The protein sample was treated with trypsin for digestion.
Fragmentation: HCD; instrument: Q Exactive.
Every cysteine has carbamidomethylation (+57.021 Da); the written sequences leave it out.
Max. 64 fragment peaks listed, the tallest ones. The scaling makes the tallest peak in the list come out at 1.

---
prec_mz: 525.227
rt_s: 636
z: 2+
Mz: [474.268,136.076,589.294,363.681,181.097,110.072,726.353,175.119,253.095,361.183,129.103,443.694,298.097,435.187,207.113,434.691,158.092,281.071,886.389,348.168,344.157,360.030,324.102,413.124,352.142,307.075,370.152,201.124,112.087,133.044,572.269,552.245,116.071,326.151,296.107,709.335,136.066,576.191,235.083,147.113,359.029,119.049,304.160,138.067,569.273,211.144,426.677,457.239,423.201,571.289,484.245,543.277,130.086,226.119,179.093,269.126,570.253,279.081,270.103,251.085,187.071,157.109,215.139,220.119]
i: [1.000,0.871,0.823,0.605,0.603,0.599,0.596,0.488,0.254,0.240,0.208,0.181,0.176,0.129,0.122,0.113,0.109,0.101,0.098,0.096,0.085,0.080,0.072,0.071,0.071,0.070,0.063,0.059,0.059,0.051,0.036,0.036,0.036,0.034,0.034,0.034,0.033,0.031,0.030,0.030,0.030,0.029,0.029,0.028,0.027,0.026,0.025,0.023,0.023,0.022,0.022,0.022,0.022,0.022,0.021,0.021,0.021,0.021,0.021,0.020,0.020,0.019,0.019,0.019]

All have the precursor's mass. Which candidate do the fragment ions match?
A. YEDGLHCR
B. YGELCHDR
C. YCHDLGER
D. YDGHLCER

Best fit: C
Matches (b and y ions) = 3 for A, 3 for B, 11 for C and 4 for D.

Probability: 99%
Ions assigned: 110.072 imm H, 112.087 imm R-NH3, 133.044 imm C(cam), 136.076 imm Y, 157.109 y1-H2O, 158.092 y1-NH3, 175.119 y1, 187.071 internal GE, 253.095 internal HD, 270.103 internal CH-CO, 296.107 a2, 298.097 internal CH, 304.160 y2, 324.102 b2, 344.157 y3-NH3, 361.183 y3, 363.681 y6^2, 413.124 internal CHD, 423.201 internal HDLG, 434.691 y7-H2O^2, 435.187 y7-NH3^2, 443.694 y7^2, 457.239 y4-NH3, 474.268 y4, 571.289 y5-H2O, 572.269 y5-NH3, 576.191 b4, 589.294 y5, 709.335 y6-NH3, 726.353 y6, 886.389 y7